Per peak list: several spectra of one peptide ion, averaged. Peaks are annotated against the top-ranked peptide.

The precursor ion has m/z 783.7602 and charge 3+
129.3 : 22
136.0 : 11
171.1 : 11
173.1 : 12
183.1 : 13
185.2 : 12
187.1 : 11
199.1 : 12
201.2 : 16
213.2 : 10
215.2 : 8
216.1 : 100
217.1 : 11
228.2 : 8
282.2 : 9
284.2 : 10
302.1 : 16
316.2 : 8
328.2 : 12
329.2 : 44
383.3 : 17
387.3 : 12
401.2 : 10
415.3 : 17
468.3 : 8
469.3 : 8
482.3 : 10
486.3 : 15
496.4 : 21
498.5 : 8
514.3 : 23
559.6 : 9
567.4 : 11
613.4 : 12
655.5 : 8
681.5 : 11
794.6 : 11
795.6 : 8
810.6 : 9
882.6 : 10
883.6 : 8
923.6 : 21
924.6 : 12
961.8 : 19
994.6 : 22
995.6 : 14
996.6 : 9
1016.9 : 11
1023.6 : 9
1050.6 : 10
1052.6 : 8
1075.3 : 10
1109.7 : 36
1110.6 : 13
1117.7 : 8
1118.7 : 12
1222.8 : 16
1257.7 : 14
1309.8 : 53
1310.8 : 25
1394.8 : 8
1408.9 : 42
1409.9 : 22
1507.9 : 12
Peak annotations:
m/z 216.1: b2
m/z 284.2: y5 2+
m/z 329.2: b3
m/z 496.4: y4
m/z 567.4: y5
m/z 655.5: y12 2+
m/z 681.5: y6
m/z 794.6: y7
m/z 923.6: y8
m/z 924.6: y8 13C
m/z 961.8: y18 2+
m/z 994.6: y9
m/z 995.6: y9 13C
m/z 1023.6: b10-NH3
m/z 1109.7: y10
m/z 1110.6: y10 13C
m/z 1222.8: y11
m/z 1309.8: y12
m/z 1310.8: y12 13C
m/z 1408.9: y13
m/z 1409.9: y13 13C
m/z 1507.9: y14
Peptide call: TNLVGEDLVVSLDAELNAHVLK (prob. 0.99)
Elemental formula: C103H173N27O35
Calculated mass: 2348.2587 Da
Backbone bonds with an ion: 14 of 21

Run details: The biological source of the sample is Zea mays. Tandem mass spectra were obtained by HCD. MS2 resolution: low (0.5 m/z tolerance).